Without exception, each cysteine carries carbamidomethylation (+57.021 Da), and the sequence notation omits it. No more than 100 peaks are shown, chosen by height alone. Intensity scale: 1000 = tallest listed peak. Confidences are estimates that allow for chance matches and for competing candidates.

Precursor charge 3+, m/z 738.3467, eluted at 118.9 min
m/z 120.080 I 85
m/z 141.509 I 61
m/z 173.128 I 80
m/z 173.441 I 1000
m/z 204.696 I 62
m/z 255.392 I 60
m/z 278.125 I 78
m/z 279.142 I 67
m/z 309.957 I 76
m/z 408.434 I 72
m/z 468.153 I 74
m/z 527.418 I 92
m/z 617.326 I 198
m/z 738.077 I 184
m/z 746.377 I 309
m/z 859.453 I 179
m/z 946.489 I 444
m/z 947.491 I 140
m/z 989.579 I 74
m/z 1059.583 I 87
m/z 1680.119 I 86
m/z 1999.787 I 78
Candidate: LSNMYQEQCISLEEELAR (prob. 0.90)
Modifications: only the fixed ones | Chemical formula: C92H149N25O34S2 | Calculated mass: 2212.0140 Da | Share of listed intensity explained: 40% | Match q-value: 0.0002 | Organism: Mus musculus | Order not shown by the fragments: L1-C9, E14-R18
Annotation: a2 at 173.128, y5 at 617.326, y6 at 746.377, y7 at 859.453, y8 at 946.489, y8 M+1 at 947.491, y9 at 1059.583

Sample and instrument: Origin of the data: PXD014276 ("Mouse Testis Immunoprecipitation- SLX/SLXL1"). This sample is of Mus musculus origin. Conditions of this sample: material: testis lysate; treatment: SLX/SLXL1 antibody immunoprecipitation. Digestion enzyme: trypsin. The spectra were recorded with HCD fragmentation.